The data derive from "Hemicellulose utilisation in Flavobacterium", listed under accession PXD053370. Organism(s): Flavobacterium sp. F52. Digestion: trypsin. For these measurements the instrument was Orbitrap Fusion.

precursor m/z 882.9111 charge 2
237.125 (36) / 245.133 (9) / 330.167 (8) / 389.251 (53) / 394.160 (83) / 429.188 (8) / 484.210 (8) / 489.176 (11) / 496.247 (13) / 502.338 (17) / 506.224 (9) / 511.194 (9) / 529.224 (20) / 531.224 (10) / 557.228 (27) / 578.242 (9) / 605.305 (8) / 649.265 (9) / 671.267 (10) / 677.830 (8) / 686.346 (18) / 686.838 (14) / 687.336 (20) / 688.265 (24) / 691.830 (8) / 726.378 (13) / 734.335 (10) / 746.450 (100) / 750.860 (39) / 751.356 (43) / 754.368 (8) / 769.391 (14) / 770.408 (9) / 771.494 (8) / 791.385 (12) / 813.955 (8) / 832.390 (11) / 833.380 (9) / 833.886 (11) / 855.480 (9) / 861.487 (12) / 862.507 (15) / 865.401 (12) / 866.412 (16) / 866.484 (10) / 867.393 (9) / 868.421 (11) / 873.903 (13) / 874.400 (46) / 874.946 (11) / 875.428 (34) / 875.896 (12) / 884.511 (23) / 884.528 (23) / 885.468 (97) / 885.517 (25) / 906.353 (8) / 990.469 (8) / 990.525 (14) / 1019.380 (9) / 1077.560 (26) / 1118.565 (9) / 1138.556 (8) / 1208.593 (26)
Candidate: TYEYMSEDPFLNKK, very strong
PTMs: none; Chemical formula: C80H117N17O26S; Precursor error: +0.0 ppm; Matched intensity: 49%; Measured neutral mass: 1763.808 Da; Residues whose order the peaks leave open: P9-F10, N12-K14
Peaks accounted for:
237.125 (36) = a2+ / 245.133 (9) = ? / 330.167 (8) = ? / 389.251 (53) = y3+ / 394.160 (83) = b3+ / 429.188 (8) = ? / 484.210 (8) = ? / 489.176 (11) = ? / 496.247 (13) = ? / 502.338 (17) = y4+ / 506.224 (9) = ? / 511.194 (9) = ? / 529.224 (20) = ? / 531.224 (10) = ? / 557.228 (27) = b4+ / 578.242 (9) = ? / 605.305 (8) = ? / 649.265 (9) = ? / 671.267 (10) = ? / 677.830 (8) = y11-NH3++ / 686.346 (18) = y11++ / 686.838 (14) = ? / 687.336 (20) = ? / 688.265 (24) = b5+ / 691.830 (8) = ? / 726.378 (13) = ? / 734.335 (10) = ? / 746.450 (100) = y6+ / 750.860 (39) = y12++ / 751.356 (43) = y12++ iso1 / 754.368 (8) = ? / 769.391 (14) = ? / 770.408 (9) = ? / 771.494 (8) = ? / 791.385 (12) = ? / 813.955 (8) = ? / 832.390 (11) = y13++ / 833.380 (9) = ? / 833.886 (11) = ? / 855.480 (9) = ? / 861.487 (12) = y7+ / 862.507 (15) = ? / 865.401 (12) = ? / 866.412 (16) = ? / 866.484 (10) = ? / 867.393 (9) = ? / 868.421 (11) = ? / 873.903 (13) = p-H2O++ / 874.400 (46) = p-NH3++ / 874.946 (11) = ? / 875.428 (34) = ? / 875.896 (12) = ? / 884.511 (23) = ? / 884.528 (23) = ? / 885.468 (97) = ? / 885.517 (25) = ? / 906.353 (8) = ? / 990.469 (8) = ? / 990.525 (14) = y8+ / 1019.380 (9) = b8+ / 1077.560 (26) = y9+ / 1118.565 (9) = ? / 1138.556 (8) = ? / 1208.593 (26) = y10+